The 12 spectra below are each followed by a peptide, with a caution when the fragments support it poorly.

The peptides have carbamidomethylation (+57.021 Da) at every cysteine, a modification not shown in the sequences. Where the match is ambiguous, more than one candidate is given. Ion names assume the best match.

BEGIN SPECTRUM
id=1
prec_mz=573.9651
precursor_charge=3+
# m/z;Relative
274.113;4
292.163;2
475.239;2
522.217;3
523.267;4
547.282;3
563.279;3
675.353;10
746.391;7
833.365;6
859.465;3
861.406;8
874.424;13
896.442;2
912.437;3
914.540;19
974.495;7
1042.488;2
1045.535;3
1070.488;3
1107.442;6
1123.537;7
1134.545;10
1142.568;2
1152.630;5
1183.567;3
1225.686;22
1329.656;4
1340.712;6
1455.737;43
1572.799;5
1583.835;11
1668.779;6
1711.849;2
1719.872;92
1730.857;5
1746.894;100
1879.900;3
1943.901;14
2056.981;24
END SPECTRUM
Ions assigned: 475.239 y3; 675.353 y5; 746.391 y6; 859.465 y7; 1572.799 y13; 861.406 b7; 974.495 b8; 1045.535 b9; 523.267 b9++; 1719.872 precursor
Best hit: FLDRAEELALSHYR 90%
Calculated mass: 1718.8740 Da
Precursor error: -0.3 ppm
Taxon: Mus musculus

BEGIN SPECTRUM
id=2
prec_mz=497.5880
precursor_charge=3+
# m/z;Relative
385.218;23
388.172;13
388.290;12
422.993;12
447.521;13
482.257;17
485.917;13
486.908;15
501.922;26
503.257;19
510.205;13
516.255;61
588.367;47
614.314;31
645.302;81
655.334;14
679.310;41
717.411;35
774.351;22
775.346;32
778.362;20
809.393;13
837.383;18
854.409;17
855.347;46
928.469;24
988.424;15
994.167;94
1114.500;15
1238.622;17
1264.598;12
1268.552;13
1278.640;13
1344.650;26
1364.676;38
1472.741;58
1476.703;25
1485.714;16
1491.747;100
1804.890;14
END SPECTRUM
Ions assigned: 388.290 y3; 588.367 y5; 717.411 y6; 385.218 b3; 516.255 b4; 645.302 b5; 774.351 b6; 1344.650 b11
Best hit: VREMEEEAEKLK 99%
Calculated mass: 1489.7446 Da
Precursor error: -1.7 ppm

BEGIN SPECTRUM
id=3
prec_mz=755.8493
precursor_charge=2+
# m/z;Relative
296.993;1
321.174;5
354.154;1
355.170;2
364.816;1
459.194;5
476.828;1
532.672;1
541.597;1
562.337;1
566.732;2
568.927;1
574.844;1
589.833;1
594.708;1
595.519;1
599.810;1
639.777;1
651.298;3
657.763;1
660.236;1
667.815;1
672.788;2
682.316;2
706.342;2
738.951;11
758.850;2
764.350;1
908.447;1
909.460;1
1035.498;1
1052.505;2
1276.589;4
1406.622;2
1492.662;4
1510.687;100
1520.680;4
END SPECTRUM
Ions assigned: 321.174 y3; 908.447 y8; 1052.505 y10; 1276.589 y12; 682.316 y13++; 459.194 b4; 354.154 b3-H2O; 1510.687 precursor
Best hit: FSHSGSYSSHISSK 90%
Calculated mass: 1509.6848 Da
Precursor error: -0.5 ppm

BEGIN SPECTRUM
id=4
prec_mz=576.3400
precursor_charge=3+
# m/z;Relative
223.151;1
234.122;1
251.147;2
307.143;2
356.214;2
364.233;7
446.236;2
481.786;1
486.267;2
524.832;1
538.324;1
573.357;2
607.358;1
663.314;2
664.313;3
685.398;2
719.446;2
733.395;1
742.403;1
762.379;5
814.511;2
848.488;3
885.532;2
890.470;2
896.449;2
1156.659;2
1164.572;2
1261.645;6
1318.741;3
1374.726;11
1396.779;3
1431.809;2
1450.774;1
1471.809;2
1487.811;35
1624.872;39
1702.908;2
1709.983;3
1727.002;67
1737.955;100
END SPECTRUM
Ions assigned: 573.357 y5; 814.511 y7; 885.532 y8; 486.267 b4; 1396.779 b12; 1727.002 precursor
Best hit: RLTDLDKAQLLEIAK 90%
Calculated mass: 1725.9989 Da
Precursor error: -0.4 ppm
Taxon: Mus musculus

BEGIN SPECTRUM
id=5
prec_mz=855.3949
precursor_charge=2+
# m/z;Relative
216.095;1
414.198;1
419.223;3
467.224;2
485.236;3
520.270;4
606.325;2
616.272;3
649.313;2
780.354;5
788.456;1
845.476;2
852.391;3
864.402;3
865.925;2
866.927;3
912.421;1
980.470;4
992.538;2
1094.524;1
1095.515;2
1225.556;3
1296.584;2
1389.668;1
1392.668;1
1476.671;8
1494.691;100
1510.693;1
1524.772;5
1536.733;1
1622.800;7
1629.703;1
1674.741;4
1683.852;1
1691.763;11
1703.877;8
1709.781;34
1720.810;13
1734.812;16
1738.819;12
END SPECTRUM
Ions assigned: 419.223 y4; 520.270 y5; 649.313 y6; 780.354 y7; 980.470 y9; 1094.524 y10; 1225.556 y11; 1296.584 y12; 1494.691 y14; 216.095 b2; 414.198 b4; 485.236 b5; 616.272 b6; 1476.671 y14-H2O; 467.224 b5-H2O; 912.421 b9-H2O; 1709.781 precursor
Best hit: SQPTAMNSIMETGNTK 99%
Calculated mass: 1708.7760 Da
Precursor error: -0.5 ppm
Taxon: Mus musculus

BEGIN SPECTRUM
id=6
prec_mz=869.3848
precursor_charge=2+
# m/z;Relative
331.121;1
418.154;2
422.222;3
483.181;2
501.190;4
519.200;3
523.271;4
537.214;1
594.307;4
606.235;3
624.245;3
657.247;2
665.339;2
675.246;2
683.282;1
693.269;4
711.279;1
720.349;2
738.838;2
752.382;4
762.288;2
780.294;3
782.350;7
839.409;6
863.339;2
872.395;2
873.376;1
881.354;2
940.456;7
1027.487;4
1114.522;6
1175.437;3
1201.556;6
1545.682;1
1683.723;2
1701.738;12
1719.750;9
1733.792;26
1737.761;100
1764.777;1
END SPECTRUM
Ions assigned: 422.222 y4; 523.271 y5; 594.307 y6; 665.339 y7; 752.382 y8; 839.409 y9; 940.456 y10; 1027.487 y11; 1114.522 y12; 1201.556 y13; 738.838 y16++; 782.350 y17++; 537.214 b6; 624.245 b7; 711.279 b8; 1545.682 y17-H2O; 331.121 b4-H2O; 418.154 b5-H2O; 519.200 b6-H2O; 606.235 b7-H2O; 693.269 b8-H2O; 780.294 b9-H2O; 881.354 b10-H2O; 683.282 a8; 1737.761 precursor
Best hit: SSSSSTSSSTSSAATSSTK 99%
Calculated mass: 1736.7548 Da
Precursor error: +0.1 ppm
Taxon: Mus musculus

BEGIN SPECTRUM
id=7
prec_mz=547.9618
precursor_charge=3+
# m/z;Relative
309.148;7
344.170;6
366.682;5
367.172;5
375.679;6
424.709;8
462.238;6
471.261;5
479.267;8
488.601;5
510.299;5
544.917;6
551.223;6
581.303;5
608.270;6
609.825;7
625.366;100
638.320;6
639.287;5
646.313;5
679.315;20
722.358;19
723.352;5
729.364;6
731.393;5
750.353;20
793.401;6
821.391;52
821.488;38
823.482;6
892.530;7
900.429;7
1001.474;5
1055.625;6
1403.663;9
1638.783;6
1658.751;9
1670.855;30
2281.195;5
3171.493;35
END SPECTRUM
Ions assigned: 625.366 y6; 821.488 y8; 892.530 y9; 679.315 b7; 750.353 b8; 375.679 b8++; 821.391 b9; 900.429 b10-H2O; 722.358 a8
Best hit: TSHGPQAAAPVPGPQVK 90%
Calculated mass: 1640.8635 Da
Precursor error: +0.1 ppm
Taxon: Mus musculus

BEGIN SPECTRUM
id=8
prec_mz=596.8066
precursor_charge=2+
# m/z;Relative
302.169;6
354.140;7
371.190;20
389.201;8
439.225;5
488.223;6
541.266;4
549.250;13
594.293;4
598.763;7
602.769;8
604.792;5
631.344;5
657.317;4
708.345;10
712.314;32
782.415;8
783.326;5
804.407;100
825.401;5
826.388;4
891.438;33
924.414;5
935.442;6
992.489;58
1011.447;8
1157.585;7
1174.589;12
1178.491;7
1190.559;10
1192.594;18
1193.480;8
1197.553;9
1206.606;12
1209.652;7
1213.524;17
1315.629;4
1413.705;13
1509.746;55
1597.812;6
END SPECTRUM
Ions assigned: 804.407 y8; 891.438 y9; 992.489 y10; 302.169 b3; 389.201 b4; 371.190 b4-H2O; 1192.594 precursor
Best hit: SITSPPSTSSTK 90%
Calculated mass: 1191.5983 Da
Precursor error: +0.3 ppm
Taxon: Mus musculus

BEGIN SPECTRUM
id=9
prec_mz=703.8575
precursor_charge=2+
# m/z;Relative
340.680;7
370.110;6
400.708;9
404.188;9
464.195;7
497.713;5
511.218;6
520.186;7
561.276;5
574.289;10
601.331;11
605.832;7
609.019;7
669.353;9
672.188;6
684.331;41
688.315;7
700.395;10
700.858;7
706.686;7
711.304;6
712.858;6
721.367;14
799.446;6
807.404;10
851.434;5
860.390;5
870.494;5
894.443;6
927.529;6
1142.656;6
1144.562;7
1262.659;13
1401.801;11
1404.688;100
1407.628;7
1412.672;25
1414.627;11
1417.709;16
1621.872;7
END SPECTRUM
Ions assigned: 601.331 y7; 700.395 y8; 927.529 y10; 1262.659 y13
Best hit: GSFGMQVVSVGGPGK 90%
Calculated mass: 1405.7024 Da
Precursor error: -1.4 ppm
Taxon: Mus musculus

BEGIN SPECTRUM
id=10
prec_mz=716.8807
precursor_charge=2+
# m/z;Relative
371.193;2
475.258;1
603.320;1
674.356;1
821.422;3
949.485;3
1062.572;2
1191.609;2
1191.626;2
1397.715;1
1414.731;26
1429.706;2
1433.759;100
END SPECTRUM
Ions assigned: 475.258 y4; 603.320 y5; 674.356 y6; 821.422 y7; 949.485 y8; 1062.572 y9; 1191.609 y10; 371.193 b3
Best hit: QIEIQFAQGDRK 90%
Calculated mass: 1431.7470 Da
Precursor error: -0.1 ppm

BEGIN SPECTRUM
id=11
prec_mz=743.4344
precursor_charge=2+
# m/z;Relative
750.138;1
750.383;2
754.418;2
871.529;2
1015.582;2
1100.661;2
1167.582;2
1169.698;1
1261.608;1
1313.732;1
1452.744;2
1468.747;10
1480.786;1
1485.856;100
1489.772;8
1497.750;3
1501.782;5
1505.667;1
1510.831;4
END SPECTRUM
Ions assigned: 1485.856 precursor
Best hit: KLSASEVEIQLIR 60%

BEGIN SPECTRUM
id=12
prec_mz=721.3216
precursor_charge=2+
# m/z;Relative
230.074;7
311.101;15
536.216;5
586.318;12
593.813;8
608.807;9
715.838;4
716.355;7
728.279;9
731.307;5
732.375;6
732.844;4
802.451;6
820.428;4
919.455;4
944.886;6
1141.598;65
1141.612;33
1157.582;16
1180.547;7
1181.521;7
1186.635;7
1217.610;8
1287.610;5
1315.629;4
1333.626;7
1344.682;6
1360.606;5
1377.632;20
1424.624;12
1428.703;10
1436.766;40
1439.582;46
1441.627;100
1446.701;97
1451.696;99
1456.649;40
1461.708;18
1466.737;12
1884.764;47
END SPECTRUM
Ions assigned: 586.318 y5; 919.455 y8; 1181.521 y10; 1441.627 precursor
Best hit: M(ox)IDM(ox)GFEPDVQK 90%
Calculated mass: 1440.6265 Da
Precursor error: +1.5 ppm
Taxon: Mus musculus

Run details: The biological source of the sample is Mus musculus. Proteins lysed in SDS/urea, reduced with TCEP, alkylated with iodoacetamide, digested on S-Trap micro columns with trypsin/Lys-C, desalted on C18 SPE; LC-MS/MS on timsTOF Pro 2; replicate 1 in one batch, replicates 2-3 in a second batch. The peptides come from proteins digested with trypsin. What were the spectra measured on? timsTOF Pro 2. Where isotope peaks gave a fragment's charge, it was converted to its singly charged m/z.